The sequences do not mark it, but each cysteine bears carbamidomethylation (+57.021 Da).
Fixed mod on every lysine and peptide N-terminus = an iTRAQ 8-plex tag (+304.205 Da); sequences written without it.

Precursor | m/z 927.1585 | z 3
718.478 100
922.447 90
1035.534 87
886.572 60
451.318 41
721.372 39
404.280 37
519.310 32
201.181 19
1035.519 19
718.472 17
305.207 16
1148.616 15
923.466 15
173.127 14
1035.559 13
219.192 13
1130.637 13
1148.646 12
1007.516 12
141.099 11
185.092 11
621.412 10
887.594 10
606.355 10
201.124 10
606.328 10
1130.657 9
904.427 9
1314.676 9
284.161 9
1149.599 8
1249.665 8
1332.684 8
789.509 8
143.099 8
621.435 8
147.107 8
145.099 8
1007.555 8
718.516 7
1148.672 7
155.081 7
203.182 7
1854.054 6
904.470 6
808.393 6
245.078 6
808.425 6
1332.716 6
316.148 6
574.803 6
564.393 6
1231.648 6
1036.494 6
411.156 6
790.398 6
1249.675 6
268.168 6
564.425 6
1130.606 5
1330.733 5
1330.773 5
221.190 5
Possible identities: {"VDSN[+0.9840]SNLLTTVTVDEPAPGLK": "98%"}
Modified residues: deamidation on N4; Chemical formula: C107[13C]14H203N29[15N]2O42; Calculated mass: 2778.5112 Da; Precursor mass error: -20.7 ppm; Share of listed intensity explained: 59%; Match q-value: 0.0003; Source protein: Mitochondrial outer membrane protein porin (Ahy_A03g010952, A0A445DP69); Measured neutral mass: 2778.454 Da; Residues whose order the peaks leave open: S3-N4, T10-V11, T12-V13, D14-E15
Annotated peaks:
718.478 100 (y4)
922.447 90 (b6)
1035.534 87 (unknown)
886.572 60 (y6)
451.318 41 (y1)
721.372 39 (b4)
404.280 37 (b1)
519.310 32 (b2)
201.181 19 (unknown)
1035.519 19 (b7)
718.472 17 (unknown)
305.207 16 (unknown)
1148.616 15 (b8)
923.466 15 (unknown)
173.127 14 (internal-TV-28)
1035.559 13 (unknown)
219.192 13 (unknown)
1130.637 13 (y8)
1148.646 12 (unknown)
1007.516 12 (unknown)
141.099 11 (unknown)
185.092 11 (unknown)
621.412 10 (y3)
887.594 10 (unknown)
606.355 10 (y9-18^2)
201.124 10 (internal-TV)
606.328 10 (unknown)
1130.657 9 (unknown)
904.427 9 (b6-18)
1314.676 9 (unknown)
284.161 9 (unknown)
1149.599 8 (unknown)
1249.665 8 (b9)
1332.684 8 (b10-18)
789.509 8 (y5)
143.099 8 (unknown)
621.435 8 (unknown)
147.107 8 (unknown)
145.099 8 (unknown)
1007.555 8 (unknown)
718.516 7 (unknown)
1148.672 7 (unknown)
155.081 7 (internal-PG)
203.182 7 (unknown)
1854.054 6 (unknown)
904.470 6 (unknown)
808.393 6 (b5)
245.078 6 (internal-DE)
808.425 6 (unknown)
1332.716 6 (unknown)
316.148 6 (internal-TVD)
574.803 6 (unknown)
564.393 6 (y2)
1231.648 6 (b9-18)
1036.494 6 (unknown)
411.156 6 (unknown)
790.398 6 (b5-18)
1249.675 6 (unknown)
268.168 6 (internal-PGL)
564.425 6 (unknown)
1130.606 5 (b8-18)
1330.733 5 (y10)
1330.773 5 (unknown)
221.190 5 (unknown)

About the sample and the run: Origin (species): Arachis hypogaea. Conditions of this sample: run type: fraction series; material: shell; extract: high-pH reversed-phase peptide fraction; itraq channels: mixed treatment conditions. The protein sample was treated with trypsin for digestion. Measurements were performed with TripleTOF 5600 as the instrument.